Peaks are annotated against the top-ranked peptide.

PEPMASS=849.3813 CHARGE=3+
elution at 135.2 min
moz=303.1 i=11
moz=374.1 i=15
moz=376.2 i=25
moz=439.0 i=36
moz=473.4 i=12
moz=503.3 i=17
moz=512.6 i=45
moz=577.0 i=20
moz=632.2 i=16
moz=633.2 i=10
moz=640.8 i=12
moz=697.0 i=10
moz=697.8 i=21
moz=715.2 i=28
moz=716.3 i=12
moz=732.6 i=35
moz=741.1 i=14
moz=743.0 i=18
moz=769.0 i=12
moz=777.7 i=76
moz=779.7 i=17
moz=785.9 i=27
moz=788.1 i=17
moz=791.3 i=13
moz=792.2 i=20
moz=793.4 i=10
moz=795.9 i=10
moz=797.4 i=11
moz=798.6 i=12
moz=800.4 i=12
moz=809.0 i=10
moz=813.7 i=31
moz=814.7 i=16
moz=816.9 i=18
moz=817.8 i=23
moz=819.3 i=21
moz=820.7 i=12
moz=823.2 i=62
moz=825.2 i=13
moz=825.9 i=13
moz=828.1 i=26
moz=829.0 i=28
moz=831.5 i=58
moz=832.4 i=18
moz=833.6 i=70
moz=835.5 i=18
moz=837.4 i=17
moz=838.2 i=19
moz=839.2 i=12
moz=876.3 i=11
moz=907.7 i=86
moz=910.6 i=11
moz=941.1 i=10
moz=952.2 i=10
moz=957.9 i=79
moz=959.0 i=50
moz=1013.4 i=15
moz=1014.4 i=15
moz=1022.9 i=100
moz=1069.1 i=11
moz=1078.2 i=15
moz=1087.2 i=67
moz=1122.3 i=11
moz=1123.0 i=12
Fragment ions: 303.1 [b(2)], 374.1 [b(3)], 376.2 [y(1)], 439.0 [y(5)^2], 503.3 [b(4)], 512.6 [y(6)^2 or y(10)-H2O^3], 577.0 [y(7)^2 or b(9)^2], 632.2 [b(5)], 697.8 [b(11)^2 or y(9)^2], 715.2 [b(6)-H2O], 716.3 [b(6)-H2O+i], 777.7 [y(10)^2], 876.3 [y(5)], 907.7 [y(12)^2], 957.9 [y(13)^2], 1022.9 [y(14)^2], 1087.2 [y(15)^2]
Peptide call: (ac)-MEAEETMEC(cam)LQEFPEHHK(tmt)
Chance of being right: 99%
Also possible: none close
Chemical formula: C105[13C]4H165N26[15N]O37S3 | Precursor mass error: +3.7 ppm | Matched intensity: 42% | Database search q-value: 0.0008 | From protein: Zinc finger protein 131 (ZNF131, P52739) | Residues: 1-18 | Species: Homo sapiens | Observed mass: 2545.122 Da | Order not fixed by the main ion series: M1-E2, M7-E8, C9-F13, P14-H17

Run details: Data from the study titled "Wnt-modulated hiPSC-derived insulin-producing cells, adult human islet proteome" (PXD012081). The sample material stems from Homo sapiens. Recorded for this sample: run type: fraction series; material: hiPSC-derived pancreatic endocrine cells and adult pancreatic islets (mixed in TMT pool); extract: basic pH reversed-phase peptide fraction. Proteins were cut into peptides with trypsin. The fragmentation method was CID, and the measurements were made on Orbitrap Fusion. MS2 resolution: low (0.5 m/z tolerance).